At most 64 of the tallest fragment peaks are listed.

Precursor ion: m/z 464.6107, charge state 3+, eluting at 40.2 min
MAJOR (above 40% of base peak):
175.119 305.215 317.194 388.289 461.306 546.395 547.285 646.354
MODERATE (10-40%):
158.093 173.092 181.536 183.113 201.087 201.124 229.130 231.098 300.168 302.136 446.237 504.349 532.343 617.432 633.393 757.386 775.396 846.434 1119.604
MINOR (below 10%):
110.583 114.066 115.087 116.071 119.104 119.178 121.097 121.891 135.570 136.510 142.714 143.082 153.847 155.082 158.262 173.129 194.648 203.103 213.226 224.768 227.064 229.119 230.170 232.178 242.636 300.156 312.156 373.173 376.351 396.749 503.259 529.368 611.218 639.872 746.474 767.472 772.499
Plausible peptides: {"LK[+304.2071]AEVTEAAR": "99%"}
Precursor error: -0.1 ppm
Intensity explained: 68%
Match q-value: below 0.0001
Organism: Mus musculus
Measured neutral mass: 1390.810 Da
Annotation:
- 175.12: y1+
- 317.19: y3+
- 446.24: y4+
- 547.29: y5+
- 646.35: y6+
- 775.40: y7+
- 846.43: y8+
- 639.87: y9++
- 546.40: b2+
- 617.43: b3+
- 746.47: b4+
- 158.09: y1-NH3+
- 229.13: y2-NH3+
- 300.17: y3-NH3+
- 757.39: y7-H2O+
- 529.37: b2-NH3+
- 115.09: int(AA-CO)
- 143.08: int(AA)
- 173.09: int(AE-CO)
- 173.13: int(VT-CO)
- 183.11: int(VT-H2O)
- 201.09: int(AE)
- 201.12: int(VT)
- 203.10: int(TE-CO)
- 229.12: int(EV)
- 231.10: int(TE)
- 300.16: int(AEV)
- 302.14: int(TEA)
- 373.17: int(TEAA)
- 504.35: int(K[+304.2071]A)
- 633.39: int(K[+304.2071]AE)
- 305.22: tag ion

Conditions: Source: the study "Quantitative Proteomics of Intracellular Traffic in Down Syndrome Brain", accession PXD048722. This one is from Mus musculus. Digestion of the proteins employed trypsin. Data were collected on Orbitrap Fusion.